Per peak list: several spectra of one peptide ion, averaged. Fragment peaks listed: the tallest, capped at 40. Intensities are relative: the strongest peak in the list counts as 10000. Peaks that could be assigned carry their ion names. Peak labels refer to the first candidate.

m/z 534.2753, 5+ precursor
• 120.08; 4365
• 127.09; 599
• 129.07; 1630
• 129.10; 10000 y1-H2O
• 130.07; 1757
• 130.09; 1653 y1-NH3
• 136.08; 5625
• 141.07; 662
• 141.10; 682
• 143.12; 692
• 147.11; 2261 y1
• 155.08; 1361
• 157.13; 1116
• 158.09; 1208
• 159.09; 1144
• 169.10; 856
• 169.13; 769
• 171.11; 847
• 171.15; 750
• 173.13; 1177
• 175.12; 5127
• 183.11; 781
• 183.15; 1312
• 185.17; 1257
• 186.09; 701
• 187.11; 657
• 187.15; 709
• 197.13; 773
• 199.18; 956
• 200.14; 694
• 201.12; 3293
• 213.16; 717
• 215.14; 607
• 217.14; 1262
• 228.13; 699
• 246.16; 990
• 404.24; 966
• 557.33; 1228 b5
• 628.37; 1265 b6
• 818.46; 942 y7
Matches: {"KVLESAIANAEHN[Deamidated]DGADIDDLKVTK": "30%", "KVLESAIAN[Deamidated]AEHNDGADIDDLKVTK": "30%"}
The doubt is over which residue is modified.

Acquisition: Sample species: Escherichia coli. Frag. method: HCD.